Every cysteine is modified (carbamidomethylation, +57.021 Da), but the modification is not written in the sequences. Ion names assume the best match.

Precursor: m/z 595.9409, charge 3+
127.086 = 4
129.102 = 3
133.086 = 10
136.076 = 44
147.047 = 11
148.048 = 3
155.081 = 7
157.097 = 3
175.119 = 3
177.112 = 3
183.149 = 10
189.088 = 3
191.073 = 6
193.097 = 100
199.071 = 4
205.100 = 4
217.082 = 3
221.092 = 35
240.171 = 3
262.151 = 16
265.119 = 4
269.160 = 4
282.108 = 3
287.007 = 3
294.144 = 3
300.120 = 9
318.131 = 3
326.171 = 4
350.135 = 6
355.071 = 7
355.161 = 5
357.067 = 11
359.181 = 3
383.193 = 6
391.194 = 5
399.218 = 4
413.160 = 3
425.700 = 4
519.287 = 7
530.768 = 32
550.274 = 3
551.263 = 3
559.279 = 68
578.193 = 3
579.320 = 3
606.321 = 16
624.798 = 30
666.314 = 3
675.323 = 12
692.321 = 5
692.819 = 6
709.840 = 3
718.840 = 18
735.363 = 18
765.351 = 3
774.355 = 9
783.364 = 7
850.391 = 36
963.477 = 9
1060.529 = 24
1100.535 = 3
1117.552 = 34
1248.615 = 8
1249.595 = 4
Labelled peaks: 175.119: y1 +R, 262.151: y2 +S, 391.194: y3 +E, 519.287: y4 +K, 606.321: y5 +S, 735.363: y6 +E, 850.391: y7 +D, 425.700: y7^2, 963.477: y8 +I, 1060.529: y9 +P, 530.768: y9^2, 1117.552: y10 +G, 559.279: y10^2, 624.798: y11^2 +M, 675.323: y12^2 +T, 718.840: y13^2 +S, 783.364: y14^2 +E, 221.092: b2 +GY, 350.135: b3 +E, 359.181: y6-H2O^2, 550.274: y10-H2O^2, 666.314: y12-H2O^2, 709.840: y13-H2O^2, 774.355: y14-H2O^2, 193.097: a2, 127.086: int GP-CO, 155.081: int GP, 189.088: int ST, 199.071: int ES-H2O, 217.082: int ES, 300.120: int EST-H2O, 318.131: int EST, 326.171: int PID, 383.193: int GPID, 136.076: immonium Y
Call: GYESTMGPIDESKESR (confidence 0.99)
Theoretical neutral mass: 1784.7887 Da | Error: +6.8 ppm | Order taken from the database: G1-Y2

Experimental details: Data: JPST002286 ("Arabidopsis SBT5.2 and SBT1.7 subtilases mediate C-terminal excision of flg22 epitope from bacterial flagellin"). Protease for the digest: trypsin. Instrument used: Q Exactive. Fragmentation used: HCD.